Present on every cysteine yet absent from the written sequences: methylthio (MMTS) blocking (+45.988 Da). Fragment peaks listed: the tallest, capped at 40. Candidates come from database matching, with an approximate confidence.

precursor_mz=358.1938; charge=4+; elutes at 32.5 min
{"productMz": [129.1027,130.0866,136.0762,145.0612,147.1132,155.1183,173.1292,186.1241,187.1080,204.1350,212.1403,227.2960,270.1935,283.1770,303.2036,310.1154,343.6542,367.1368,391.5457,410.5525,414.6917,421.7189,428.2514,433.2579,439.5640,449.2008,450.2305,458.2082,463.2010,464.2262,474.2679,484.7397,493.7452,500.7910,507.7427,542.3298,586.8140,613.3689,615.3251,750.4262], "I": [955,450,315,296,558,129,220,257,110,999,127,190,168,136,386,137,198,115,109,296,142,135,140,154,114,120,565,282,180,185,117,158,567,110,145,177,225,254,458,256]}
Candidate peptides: {"LSGGDHIHAGT[-18.0106]VVGK": "80%", "anything else": "20%"}
Neutral mass: 1428.746 Da
Peaks accounted for:
* 147.1132 = y1
* 204.1350 = y2
* 303.2036 = y3
* 542.3298 = y6
* 613.3689 = y7
* 750.4262 = y8
* 500.7910 = y10^2
* 586.8140 = y12^2
* 391.5457 = y12^3
* 615.3251 = y13^2
* 410.5525 = y13^3
* 439.5640 = y14^3
* 129.1027 = y1-H2O
* 130.0866 = y1-NH3
* 186.1241 = y2-H2O
* 187.1080 = y2-NH3
* 464.2262 = b10-H2O^2
* 173.1292 = a2
* 145.0612 = int(SG)
* 310.1154 = int(GDH)
* 367.1368 = int(GGDH)

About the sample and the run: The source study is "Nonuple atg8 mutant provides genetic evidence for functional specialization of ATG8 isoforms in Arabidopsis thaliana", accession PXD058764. Species: Arabidopsis thaliana. The sample: strain: Col-0; material: seedlings, 7-day-old; extract: streptavidin pull-down of biotinylated proteins, on-bead trypsin digest. Digestion was done with trypsin. Precursors were fragmented using HCD; instrument: Orbitrap Exploris 480.